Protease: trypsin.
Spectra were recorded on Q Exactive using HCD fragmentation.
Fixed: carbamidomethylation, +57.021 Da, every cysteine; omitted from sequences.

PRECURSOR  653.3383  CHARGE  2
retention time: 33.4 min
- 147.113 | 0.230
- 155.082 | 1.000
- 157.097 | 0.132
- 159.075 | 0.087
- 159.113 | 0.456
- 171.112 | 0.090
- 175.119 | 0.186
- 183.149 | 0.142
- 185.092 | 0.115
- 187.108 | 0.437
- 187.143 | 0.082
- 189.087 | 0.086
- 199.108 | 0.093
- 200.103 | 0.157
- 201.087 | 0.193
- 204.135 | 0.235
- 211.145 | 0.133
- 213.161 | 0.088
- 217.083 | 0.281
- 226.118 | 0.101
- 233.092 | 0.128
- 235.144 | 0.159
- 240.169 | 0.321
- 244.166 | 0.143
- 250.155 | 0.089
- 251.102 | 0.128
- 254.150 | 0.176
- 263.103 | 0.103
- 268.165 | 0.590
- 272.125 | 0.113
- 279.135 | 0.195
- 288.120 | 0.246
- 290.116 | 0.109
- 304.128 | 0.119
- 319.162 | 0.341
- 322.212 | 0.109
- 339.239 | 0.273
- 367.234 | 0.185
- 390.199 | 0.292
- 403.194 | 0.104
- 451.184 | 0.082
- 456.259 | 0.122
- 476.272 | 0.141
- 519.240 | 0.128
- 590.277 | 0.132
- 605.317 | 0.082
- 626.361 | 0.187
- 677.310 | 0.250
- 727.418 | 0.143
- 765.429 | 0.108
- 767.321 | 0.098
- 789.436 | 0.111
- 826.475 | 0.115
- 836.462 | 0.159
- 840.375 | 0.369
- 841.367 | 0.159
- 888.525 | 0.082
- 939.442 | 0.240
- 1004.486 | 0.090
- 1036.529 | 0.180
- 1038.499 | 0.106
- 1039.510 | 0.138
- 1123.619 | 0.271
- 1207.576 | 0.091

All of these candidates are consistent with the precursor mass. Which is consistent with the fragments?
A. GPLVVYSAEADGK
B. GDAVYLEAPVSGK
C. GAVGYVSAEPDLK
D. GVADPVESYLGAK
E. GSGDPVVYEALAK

Answer: A (GPLVVYSAEADGK).

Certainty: very strong, 99%
Ion assignments: y1 at 147.113, y2 at 204.135, y3 at 319.162, y4 at 390.199, y5 at 519.240, y6 at 590.277, y7 at 677.310, y8 at 840.375, y9 at 939.442, b2 at 155.082, b3 at 268.165, b4 at 367.234, y2-17 at 187.108, b3-18 at 250.155, a3 at 240.169, a4 at 339.239, internal SA at 159.075, internal PL-28 at 183.149, internal AE at 201.087, internal PL at 211.145, internal LV at 213.161, internal YS-18 at 233.092, internal YS at 251.102, internal AEA at 272.125, internal SAE at 288.120, internal YSAE at 451.184